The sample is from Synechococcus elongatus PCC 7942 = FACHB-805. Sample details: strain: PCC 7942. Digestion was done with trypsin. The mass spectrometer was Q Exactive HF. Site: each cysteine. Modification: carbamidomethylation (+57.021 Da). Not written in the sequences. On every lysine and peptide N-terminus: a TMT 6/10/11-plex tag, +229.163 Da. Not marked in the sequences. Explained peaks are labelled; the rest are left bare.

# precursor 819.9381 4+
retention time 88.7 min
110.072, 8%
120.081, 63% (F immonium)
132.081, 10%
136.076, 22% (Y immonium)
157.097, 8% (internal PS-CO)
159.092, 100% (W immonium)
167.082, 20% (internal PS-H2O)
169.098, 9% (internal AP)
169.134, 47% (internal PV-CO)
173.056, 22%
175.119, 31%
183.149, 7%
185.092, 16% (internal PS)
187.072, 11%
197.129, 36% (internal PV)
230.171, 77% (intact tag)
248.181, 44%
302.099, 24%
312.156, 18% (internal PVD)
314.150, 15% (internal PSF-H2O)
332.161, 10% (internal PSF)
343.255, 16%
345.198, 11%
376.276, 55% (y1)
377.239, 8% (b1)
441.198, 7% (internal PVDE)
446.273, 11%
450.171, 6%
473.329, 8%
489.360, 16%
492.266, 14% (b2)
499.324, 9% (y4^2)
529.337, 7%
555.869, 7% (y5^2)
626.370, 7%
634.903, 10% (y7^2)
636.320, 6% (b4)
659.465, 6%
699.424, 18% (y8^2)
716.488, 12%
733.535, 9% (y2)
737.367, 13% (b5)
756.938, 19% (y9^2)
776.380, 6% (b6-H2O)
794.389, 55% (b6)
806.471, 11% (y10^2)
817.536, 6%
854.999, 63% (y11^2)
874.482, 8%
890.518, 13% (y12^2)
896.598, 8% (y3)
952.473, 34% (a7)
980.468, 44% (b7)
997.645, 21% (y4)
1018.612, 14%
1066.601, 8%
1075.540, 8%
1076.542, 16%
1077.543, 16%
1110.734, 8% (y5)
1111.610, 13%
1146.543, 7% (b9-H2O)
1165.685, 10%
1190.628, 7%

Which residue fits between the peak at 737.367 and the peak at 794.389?
The step is 57.022; glycine (G) has residue mass 57.021 and matches it.

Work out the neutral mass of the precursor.
Subtract 1.00728 from the m/z and multiply the result by 4: 3275.723 Da.

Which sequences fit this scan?
FDSGTGWPSFWAPVDESAITYKK
P(correct): 99%
Could also be: none

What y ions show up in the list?
y1, y2, y3, y4, y5, y7, y8, y9, y10, y11 and y12.